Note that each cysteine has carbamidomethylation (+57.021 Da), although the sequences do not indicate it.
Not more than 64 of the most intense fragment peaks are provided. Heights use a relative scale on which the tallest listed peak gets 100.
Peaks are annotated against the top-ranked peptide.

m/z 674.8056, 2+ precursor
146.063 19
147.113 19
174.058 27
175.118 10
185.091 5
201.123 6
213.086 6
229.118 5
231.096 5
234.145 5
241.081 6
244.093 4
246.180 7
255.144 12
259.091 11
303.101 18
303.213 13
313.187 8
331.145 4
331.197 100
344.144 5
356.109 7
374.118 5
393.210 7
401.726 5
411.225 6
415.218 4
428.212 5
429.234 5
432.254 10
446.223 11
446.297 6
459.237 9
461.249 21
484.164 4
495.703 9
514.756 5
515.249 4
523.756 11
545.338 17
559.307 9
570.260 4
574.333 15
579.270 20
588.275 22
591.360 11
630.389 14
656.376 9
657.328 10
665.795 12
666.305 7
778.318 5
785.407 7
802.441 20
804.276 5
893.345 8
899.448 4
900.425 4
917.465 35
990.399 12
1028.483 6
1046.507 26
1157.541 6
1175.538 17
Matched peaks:
m/z 147.113: y1 +K
m/z 303.213: y2 +R
m/z 432.254: y3 +E
m/z 545.338: y4 +L
m/z 802.441: y6 +QE
m/z 401.726: y6(2+)
m/z 917.465: y7 +D
m/z 459.237: y7(2+)
m/z 1046.507: y8 +E
m/z 523.756: y8(2+)
m/z 1175.538: y9 +E
m/z 588.275: y9(2+)
m/z 174.058: b1 +(+42.01)-M
m/z 303.101: b2 +E
m/z 804.276: b6
m/z 656.376: y5-18
m/z 785.407: y6-17
m/z 393.210: y6-17(2+)
m/z 899.448: y7-18
m/z 1028.483: y8-18
m/z 514.756: y8-18(2+)
m/z 515.249: y8-17(2+)
m/z 1157.541: y9-18
m/z 579.270: y9-18(2+)
m/z 146.063: a1
m/z 665.795: precursor-18(2+)
m/z 231.096: int. EE-28
m/z 241.081: int. EE-18
m/z 244.093: int. DQ
m/z 259.091: int. EE
m/z 356.109: int. EED-18
m/z 374.118: int. EED
Plausible peptides:
#1 (+42.01)-MEEDQELERK (prob. 99%)
PTMs: acetylation on the N-terminus | Monoisotopic mass: 1347.5976 Da | Precursor mass error: -0.7 ppm | Backbone bonds with an ion: 8 of 9 | Protein: DNA-directed RNA polymerases I and III subunit RPAC2 (LOC113830954, A0A8C2MRR7) | Position in protein: 1-10 | Neutral mass: 1347.597 Da

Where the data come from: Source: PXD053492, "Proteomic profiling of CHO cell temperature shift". Sample source (organism): Cricetulus griseus. The sample: strain: CHO-K1 (monoclonal antibody producing); material: cells; medium: SFM-II; treatment: temperature shift to 31 °C. Enzyme: trypsin. The instrument was Orbitrap Eclipse, and the fragmentation method was HCD.